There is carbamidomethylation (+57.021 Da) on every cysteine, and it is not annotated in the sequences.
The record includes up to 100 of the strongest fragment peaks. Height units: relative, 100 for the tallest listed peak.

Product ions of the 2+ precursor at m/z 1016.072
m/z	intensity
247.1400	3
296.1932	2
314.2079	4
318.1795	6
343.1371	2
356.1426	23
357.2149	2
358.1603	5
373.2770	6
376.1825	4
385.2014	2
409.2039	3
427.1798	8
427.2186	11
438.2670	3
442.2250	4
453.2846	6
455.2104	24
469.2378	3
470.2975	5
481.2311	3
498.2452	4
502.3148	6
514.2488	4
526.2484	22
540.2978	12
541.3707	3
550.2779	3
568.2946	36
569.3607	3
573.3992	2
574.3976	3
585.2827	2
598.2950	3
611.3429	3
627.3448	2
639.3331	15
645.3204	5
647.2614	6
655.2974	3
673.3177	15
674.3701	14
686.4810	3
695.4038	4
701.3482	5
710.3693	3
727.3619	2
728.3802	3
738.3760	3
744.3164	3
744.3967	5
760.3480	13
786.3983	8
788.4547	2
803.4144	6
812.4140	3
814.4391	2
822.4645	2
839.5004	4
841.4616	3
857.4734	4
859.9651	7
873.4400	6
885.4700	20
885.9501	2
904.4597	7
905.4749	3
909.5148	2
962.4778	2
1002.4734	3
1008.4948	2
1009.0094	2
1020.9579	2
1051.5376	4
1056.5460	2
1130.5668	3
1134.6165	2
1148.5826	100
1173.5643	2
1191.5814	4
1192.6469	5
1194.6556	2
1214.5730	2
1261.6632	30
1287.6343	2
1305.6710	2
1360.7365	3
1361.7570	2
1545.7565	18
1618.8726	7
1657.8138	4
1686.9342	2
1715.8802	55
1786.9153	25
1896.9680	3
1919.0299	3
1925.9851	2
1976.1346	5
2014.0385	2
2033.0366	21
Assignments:
| m/z | ion |
|---|---|
| 373.2770 | y3 |
| 573.3992 | y5 |
| 686.4810 | y6 |
| 1192.6469 | y11 |
| 1618.8726 | y16 |
| 314.2079 | b3 |
| 470.2975 | b5 |
| 569.3607 | b6 |
| 839.5004 | b9 |
| 1545.7565 | b16 |
| 296.1932 | b3-H2O |
| 822.4645 | b9-NH3 |
| 541.3707 | a6 |
Sequence: ITVVGVGNVGM(ox)ACAISILLK (prob. 90%)
Mods: oxidation on M11
Elemental formula: C89H159N23O26S2
Monoisotopic mass: 2030.1268 Da
Bond coverage: 9 of 19
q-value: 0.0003
Species: Mus musculus
Precursor neutral mass: 2030.129 Da

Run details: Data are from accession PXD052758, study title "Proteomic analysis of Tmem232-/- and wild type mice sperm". Organism(s): Mus musculus. Sample details: material: sperm from caudal epididymis; time: 8 weeks old; multiplexed genotypes: Tmem232 knockout and wild type. Protease: trypsin. Data were collected on timsTOF Pro. The peak lists were processed by MaxQuant, which moves fragments of known charge to their 1+ m/z.